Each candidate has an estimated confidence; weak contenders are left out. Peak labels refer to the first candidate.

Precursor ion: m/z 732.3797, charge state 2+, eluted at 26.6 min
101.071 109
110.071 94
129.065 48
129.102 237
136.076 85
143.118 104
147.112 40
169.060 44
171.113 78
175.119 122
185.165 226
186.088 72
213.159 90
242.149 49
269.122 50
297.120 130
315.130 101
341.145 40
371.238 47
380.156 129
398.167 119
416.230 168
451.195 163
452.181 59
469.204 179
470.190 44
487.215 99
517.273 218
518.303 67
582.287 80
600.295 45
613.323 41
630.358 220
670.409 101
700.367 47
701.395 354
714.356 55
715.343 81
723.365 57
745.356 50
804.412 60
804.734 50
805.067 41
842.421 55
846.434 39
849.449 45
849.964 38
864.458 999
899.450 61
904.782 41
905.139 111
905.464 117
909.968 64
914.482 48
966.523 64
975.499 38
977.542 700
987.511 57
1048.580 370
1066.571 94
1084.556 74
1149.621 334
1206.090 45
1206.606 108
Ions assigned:
m/z 175.119: y1
m/z 416.230: y4
m/z 517.273: y5
m/z 630.358: y6
m/z 701.395: y7
m/z 864.458: y8
m/z 977.542: y9
m/z 1048.580: y10
m/z 1149.621: y11
m/z 315.130: b3
m/z 487.215: b5
m/z 600.295: b6
m/z 169.060: b2-H2O
m/z 297.120: b3-H2O
m/z 398.167: b4-H2O
m/z 469.204: b5-H2O
m/z 470.190: b5-NH3
m/z 582.287: b6-H2O
m/z 745.356: b7-H2O
m/z 186.088: int GQ
m/z 101.071: imm Q
m/z 136.076: imm Y
Peptide call: EGQTAIYALTGPSR (high, 99%)
Elemental formula: C63H102N18O22
Theoretical neutral mass: 1462.7416 Da
Mass error: +2.2 ppm
Matched intensity: 60%
Backbone bonds with an ion: 9 of 13
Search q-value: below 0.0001
Protein's organism: Akkermansia muciniphila
Observed mass: 1462.745 Da

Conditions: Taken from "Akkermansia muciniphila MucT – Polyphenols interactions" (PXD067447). Sample: Akkermansia muciniphila ATCC BAA-835. Experimental condition: strain: MucT (ATCC BAA-835); material: cells; medium: basal medium; treatment: vehicle control; time: 21 h. The proteins underwent trypsin digestion. Spectra from Orbitrap Exploris 480, fragmentation method HCD.